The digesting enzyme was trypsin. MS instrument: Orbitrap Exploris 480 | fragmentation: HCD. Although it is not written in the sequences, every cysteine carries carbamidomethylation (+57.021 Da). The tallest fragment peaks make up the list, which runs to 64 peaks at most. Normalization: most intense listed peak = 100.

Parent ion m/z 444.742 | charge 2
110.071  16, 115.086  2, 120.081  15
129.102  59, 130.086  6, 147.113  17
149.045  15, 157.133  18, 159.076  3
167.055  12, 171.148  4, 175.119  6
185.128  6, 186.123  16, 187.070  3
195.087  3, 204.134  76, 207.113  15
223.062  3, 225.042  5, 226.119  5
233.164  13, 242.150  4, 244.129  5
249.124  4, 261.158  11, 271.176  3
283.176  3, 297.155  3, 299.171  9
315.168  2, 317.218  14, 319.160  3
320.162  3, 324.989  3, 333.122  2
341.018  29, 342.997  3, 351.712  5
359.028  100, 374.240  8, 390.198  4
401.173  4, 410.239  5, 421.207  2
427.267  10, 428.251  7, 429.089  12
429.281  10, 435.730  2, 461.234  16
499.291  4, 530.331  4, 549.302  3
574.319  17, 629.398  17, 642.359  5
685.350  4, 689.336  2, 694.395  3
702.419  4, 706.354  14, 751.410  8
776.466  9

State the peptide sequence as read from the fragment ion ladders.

Precursor record: m/z 444.742 | charge 2+ | neutral mass 887.469 Da.

y ions: C-terminus first, starting mass water plus a proton (19.018):
y1 147.113: +128.095 = K
y2 204.134: +57.021 = G
y3 261.158: +57.024 = G
y4 390.198: +129.040 = E
y5 461.234: +71.036 = A
y6 574.319: +113.085 = L/I
y7 702.419: +128.100 = K
MH+ minus the last y ion: 186.06 = a gap that may be A + D, or E + G (this step gives no order)

With a proton (1.007) as the starting point, the b ladder from the N-terminus reads:
b? 187.070: +186.063 = a gap that may be W, or A + D, or E + G (this step gives no order)
b? 315.168: +128.098 = K
b? 428.251: +113.083 = L/I
b? 499.291: +71.040 = A
b? 685.350: +186.059 = a gap that may be A + D, or E + G (this step gives no order)
The last b ion falls 185.12 short of MH+ minus water, which corresponds to a gap that may be G + K (this step gives no order)

Together the steps give <gap 186.063>KLAEGGK, with each open stretch written as its mass. L = Leu or Ile.

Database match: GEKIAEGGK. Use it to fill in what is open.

GE weighs 186.064, for the gap of 186.063.
Total: 887.471 Da calculated, 887.469 Da from the precursor.

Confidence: confident
Explained peaks: 147.113 -> y1, 204.134 -> y2, 261.158 -> y3, 390.198 -> y4, 461.234 -> y5, 574.319 -> y6, 702.419 -> y7, 351.712 -> y7(2+), 187.070 -> b2, 315.168 -> b3, 428.251 -> b4, 499.291 -> b5, 685.350 -> b7, 129.102 -> y1-H2O, 130.086 -> y1-NH3, 186.123 -> y2-H2O, 244.129 -> y3-NH3, 297.155 -> b3-H2O, 410.239 -> b4-H2O, 159.076 -> a2